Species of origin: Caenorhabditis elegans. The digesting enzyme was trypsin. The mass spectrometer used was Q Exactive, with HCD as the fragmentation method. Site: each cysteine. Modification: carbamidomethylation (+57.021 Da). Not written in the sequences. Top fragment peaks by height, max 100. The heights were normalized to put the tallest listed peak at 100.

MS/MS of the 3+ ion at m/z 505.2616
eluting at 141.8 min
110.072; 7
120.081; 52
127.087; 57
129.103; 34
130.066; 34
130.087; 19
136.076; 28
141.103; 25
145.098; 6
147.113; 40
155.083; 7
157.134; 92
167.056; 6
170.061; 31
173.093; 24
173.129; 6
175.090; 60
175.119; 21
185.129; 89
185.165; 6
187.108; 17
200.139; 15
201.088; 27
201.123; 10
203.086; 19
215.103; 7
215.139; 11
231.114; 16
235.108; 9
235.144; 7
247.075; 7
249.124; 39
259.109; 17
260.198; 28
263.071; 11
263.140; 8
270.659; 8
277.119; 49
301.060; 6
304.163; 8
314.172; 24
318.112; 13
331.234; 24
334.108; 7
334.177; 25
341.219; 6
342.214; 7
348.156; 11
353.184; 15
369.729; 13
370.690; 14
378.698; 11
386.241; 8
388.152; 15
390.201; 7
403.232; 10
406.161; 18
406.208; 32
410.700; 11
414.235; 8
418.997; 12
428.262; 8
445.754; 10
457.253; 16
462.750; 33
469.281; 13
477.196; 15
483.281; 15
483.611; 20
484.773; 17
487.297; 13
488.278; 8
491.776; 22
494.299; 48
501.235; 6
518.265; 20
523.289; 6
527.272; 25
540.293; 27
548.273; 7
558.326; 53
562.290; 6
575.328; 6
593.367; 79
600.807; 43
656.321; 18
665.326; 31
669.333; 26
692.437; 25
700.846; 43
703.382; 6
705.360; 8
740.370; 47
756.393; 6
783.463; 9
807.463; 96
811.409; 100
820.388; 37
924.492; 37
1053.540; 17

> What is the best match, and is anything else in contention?
ELAFQ(deam)ISKEYER
Chance of being right: 95%

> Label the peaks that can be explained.
- y6, 811.409
- immonium F, 120.081
- y9^2+, 600.807
- y7, 924.492
- y7^2+, 462.750
- y6^2+, 406.208
- immonium Y, 136.076
- y8^2+, 527.272
- b3, 314.172
- y1, 175.119
- y8-18^2+, 518.265
- y8, 1053.540
- a2, 215.139
- y2, 304.163
- b6, 703.382